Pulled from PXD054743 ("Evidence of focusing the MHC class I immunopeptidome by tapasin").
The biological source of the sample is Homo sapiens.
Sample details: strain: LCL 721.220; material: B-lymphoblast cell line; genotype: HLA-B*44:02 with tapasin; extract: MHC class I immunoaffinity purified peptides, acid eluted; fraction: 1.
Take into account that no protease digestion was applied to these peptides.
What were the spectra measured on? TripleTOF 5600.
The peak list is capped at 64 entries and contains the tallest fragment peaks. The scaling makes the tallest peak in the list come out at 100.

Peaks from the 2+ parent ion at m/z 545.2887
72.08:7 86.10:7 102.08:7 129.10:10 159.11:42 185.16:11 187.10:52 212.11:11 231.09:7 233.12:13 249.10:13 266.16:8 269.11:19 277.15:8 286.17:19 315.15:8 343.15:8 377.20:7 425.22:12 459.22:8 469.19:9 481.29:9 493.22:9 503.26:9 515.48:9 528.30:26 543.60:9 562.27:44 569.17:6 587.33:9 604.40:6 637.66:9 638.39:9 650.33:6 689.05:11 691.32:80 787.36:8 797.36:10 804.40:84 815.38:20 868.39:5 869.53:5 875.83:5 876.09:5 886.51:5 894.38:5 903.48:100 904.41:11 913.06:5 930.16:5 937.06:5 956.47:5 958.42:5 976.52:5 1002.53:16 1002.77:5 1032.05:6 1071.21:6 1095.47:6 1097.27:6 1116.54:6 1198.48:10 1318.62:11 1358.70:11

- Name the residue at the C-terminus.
  It is tyrosine (Y).

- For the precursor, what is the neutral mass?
  1088.563 Da, obtained as 2 × (m/z − 1.00728).

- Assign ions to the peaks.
  y2 +SY	269.11
y3 +R	425.22
y4 +H	562.27
y5 +E	691.32
y6 +L	804.40
y7 +V	903.48
y8 +V	1002.53
b3 +SVV	286.17
b5 +LE	528.30
y6-NH3	787.36
a2	159.11
imm. L/I	86.10

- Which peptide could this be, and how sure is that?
  SVVLEHRSY
Confidence in the match: 0.99
Lower-ranked matches: n/a

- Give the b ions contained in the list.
  b3 and b5.